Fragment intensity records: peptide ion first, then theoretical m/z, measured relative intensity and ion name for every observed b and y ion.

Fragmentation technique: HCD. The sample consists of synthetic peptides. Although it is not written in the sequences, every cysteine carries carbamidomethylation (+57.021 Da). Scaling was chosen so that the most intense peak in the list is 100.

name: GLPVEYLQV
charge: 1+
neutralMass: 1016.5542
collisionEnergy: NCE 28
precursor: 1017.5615
x: [246.145, 359.229, 367.234, 496.277, 659.340, 772.424, 847.456]
h: [30, 18, 19, 41, 100, 65, 84]
label: ["y2", "y3", "b4", "b5", "b6", "b7", "y7"]

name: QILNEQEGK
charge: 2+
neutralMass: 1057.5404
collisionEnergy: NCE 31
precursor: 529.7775
x: [147.113, 204.134, 242.150, 333.177, 352.664, 355.234, 409.206, 461.235, 590.278, 704.321, 817.405, 930.489]
h: [28, 41, 27, 16, 3, 3, 17, 19, 44, 81, 100, 6]
label: ["y1", "y2", "b2", "y3", "y6++", "b3", "y7++", "y4", "y5", "y6", "y7", "y8"]

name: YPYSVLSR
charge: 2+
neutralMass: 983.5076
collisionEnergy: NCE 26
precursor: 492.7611
x: [175.119, 261.123, 262.151, 362.703, 375.235, 411.229, 424.187, 474.303, 511.219, 561.336, 610.287, 723.371, 724.399, 821.452]
h: [2, 21, 2, 3, 8, 100, 4, 9, 1, 39, 1, 1, 53, 21]
label: ["y1", "b2", "y2", "y6++", "y3", "y7++", "b3", "y4", "b4", "y5", "b5", "b6", "y6", "y7"]

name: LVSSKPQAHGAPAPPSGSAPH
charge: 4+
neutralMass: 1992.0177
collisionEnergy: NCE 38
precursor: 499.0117
x: [156.077, 213.160, 253.130, 300.192, 324.167, 326.656, 375.182, 387.224, 411.199, 468.220, 474.767, 503.277, 515.319, 528.283, 538.796, 555.252, 557.293, 587.322, 594.296, 622.841, 652.305, 749.358, 811.467, 847.424, 948.526, 1076.585]
h: [85, 24, 100, 4, 7, 9, 14, 2, 3, 9, 6, 31, 2, 1, 53, 17, 1, 10, 2, 21, 24, 2, 4, 2, 2, 3]
label: ["y1", "b2", "y2", "b3", "y3", "y7++", "y8++", "b4", "y4", "y5", "b9++", "b10++", "b5", "b17+++", "b11++", "y6", "b18+++", "b12++", "y19+++", "b13++", "y7", "y8", "b8", "y18++", "b9", "b11"]

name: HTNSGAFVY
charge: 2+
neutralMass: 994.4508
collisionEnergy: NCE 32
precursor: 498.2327
x: [182.081, 239.114, 249.109, 281.150, 284.627, 353.157, 358.162, 428.218, 440.189, 497.210, 568.247, 715.316, 814.384]
h: [65, 10, 3, 14, 4, 3, 1, 1, 3, 11, 93, 100, 16]
label: ["y1", "b2", "b5++", "y2", "b6++", "b3", "b7++", "y3", "b4", "b5", "b6", "b7", "b8"]

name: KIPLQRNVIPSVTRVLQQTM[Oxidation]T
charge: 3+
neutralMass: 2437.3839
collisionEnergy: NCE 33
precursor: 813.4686
x: [120.066, 242.186, 267.101, 368.149, 475.301, 496.207, 531.843, 688.864, 801.994, 851.528, 908.070, 949.594, 972.099, 1036.129, 1050.583, 1062.678, 1086.652, 1099.110, 1155.652, 1279.667, 1376.720]
h: [14, 43, 38, 18, 21, 5, 26, 9, 12, 23, 16, 7, 25, 33, 5, 17, 12, 100, 4, 3, 18]
label: ["y1", "b2", "y2", "y3", "b8++", "y4", "b9++", "y12++", "b14++", "b15++", "b16++", "b8", "b17++", "b18++", "y18++", "b9", "b19++", "y19++", "y20++", "y11", "y12"]